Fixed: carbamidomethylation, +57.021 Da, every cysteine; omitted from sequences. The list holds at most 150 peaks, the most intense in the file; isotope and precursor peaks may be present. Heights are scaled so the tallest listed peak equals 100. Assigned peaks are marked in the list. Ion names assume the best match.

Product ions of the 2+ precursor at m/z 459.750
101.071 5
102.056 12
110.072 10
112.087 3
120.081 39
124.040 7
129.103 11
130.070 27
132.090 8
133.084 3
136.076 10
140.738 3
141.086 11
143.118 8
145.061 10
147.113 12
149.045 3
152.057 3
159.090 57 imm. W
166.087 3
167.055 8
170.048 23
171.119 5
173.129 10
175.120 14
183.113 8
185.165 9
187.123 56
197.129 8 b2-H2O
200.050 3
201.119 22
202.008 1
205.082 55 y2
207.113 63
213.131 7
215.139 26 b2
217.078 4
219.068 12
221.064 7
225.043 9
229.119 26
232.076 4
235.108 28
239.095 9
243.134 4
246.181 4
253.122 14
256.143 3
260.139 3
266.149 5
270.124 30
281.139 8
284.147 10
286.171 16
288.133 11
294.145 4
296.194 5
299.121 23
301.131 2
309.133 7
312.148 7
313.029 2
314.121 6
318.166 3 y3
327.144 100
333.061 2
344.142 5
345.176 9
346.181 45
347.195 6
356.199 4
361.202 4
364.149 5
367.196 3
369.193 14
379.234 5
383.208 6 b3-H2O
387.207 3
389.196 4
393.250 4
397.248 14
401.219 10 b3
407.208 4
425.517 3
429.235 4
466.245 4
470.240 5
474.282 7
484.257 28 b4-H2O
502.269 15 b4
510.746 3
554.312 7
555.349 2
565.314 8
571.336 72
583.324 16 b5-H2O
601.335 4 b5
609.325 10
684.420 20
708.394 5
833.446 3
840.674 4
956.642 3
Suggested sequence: TLWTVLDA [0.95]
Explained intensity: 18%; Cleavages seen: 5 of 7; Peptide ends: one end was not made by the enzyme

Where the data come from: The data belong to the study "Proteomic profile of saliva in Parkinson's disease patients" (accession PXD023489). The sample analysed here came from Homo sapiens. Conditions of this sample: material: saliva. Peptides were generated by digestion with trypsin. Data were collected on Q Exactive.